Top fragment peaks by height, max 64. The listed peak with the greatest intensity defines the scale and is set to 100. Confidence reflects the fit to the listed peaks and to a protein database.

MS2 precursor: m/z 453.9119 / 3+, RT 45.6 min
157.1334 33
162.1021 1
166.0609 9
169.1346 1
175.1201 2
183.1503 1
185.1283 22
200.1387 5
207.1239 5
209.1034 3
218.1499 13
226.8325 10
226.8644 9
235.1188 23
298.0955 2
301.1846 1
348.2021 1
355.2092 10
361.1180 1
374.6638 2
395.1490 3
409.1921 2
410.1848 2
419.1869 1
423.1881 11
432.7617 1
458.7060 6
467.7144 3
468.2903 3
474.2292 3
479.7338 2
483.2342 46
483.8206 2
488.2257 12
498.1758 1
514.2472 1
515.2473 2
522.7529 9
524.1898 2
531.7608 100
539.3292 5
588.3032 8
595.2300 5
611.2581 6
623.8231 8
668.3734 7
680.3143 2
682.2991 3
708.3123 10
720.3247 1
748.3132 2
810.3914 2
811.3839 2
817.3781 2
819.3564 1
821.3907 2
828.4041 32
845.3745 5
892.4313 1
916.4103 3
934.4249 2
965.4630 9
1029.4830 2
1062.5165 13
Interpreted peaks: y(2) +AK (218.1499); y(3) +H (355.2092); y(4) +I (468.2903); y(5) +A (539.3292); y(6) +E (668.3734); y(7) +C[Carbamidomethyl] (828.4041); y(8) +H (965.4630); y(8) 2+ (483.2342); y(9) +P (1062.5165); y(9) 2+ (531.7608); y(10) 2+ +I (588.3032); y(11) 2+ +A (623.8231); b(2) +IA (185.1283); b(7) (821.3907); b(8) +A (892.4313); y(2)-H2O (200.1387); y(7)-H2O (810.3914); y(7)-NH3 (811.3839); y(8)-H2O 2+ (474.2292); y(9)-H2O 2+ (522.7529); a(2) (157.1334); internal-PH-CO (207.1239); internal-HA (209.1034); internal-PH (235.1188); internal-HC[Carbamidomethyl] (298.0955); internal-IPH (348.2021); internal-C[Carbamidomethyl]EA (361.1180); internal-PHC[Carbamidomethyl] (395.1490); internal-HC[Carbamidomethyl]EA (498.1758); internal-PHC[Carbamidomethyl]E (524.1898); internal-PHC[Carbamidomethyl]EA (595.2300); internal-PHC[Carbamidomethyl]EAI (708.3123)
Top candidate: IAIPHC[Carbamidomethyl]EAIHAK
Probability: 99%
Mods: carbamidomethylation on C6; Molecular formula: C60H98N18O16S; Mass error: +0.7 ppm; Explained intensity: 78%; Bonds covered: 10 of 11; Protein match: PTS system galactitol-specific EIIA component (gatA, P69814); Protein's organism: Escherichia coli; Order not shown by the fragments: A11-K12

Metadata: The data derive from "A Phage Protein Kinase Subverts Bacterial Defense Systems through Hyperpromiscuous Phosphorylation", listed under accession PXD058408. The biological source of the sample is Escherichia coli. Digestion enzyme: trypsin. The technique used to fragment the peptides was HCD.